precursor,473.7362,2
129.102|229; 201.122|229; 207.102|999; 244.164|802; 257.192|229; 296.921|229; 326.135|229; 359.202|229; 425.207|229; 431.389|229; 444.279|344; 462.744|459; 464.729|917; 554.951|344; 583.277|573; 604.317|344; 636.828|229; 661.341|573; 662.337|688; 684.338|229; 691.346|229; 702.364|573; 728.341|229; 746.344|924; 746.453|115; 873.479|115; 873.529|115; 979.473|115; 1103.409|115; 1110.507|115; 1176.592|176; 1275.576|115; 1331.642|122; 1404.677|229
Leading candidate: TVYSAYSR - 90%
Modifications: none; Elemental formula: C42H63N11O14; Theoretical neutral mass: 945.4556 Da; Precursor mass error: +2.4 ppm; Neutral mass: 945.458 Da; Residues the ladder does not order: T1-V2, S4-A5, Y6-R8
What each peak is:
129.102|229 ?; 201.122|229 b(2)+; 207.102|999 ?; 244.164|802 ?; 257.192|229 ?; 296.921|229 ?; 326.135|229 ?; 359.202|229 ?; 425.207|229 y(3)+; 431.389|229 ?; 444.279|344 ?; 462.744|459 ?; 464.729|917 prec-H2O++; 554.951|344 ?; 583.277|573 y(5)+; 604.317|344 ?; 636.828|229 ?; 661.341|573 ?; 662.337|688 ?; 684.338|229 ?; 691.346|229 ?; 702.364|573 ?; 728.341|229 y(6)-H2O+; 746.344|924 y(6)+; 746.453|115 ?; 873.479|115 ?; 873.529|115 ?; 979.473|115 ?; 1103.409|115 ?; 1110.507|115 ?; 1176.592|176 ?; 1275.576|115 ?; 1331.642|122 ?; 1404.677|229 ?

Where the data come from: Sample source (organism): Sus scrofa domesticus. Sperm pellets extracted in urea/thiourea/CHAPS buffer, cleaned by 1D SDS-PAGE, in-gel trypsin digestion; nanoLC C18 180 min gradient on TripleTOF 5600, data-dependent acquisition for the spectral library and SWATH for quantification. Conditions of this sample: material: spermatozoa. The proteins underwent trypsin digestion. The experiment used TripleTOF 5600 as its mass spectrometer.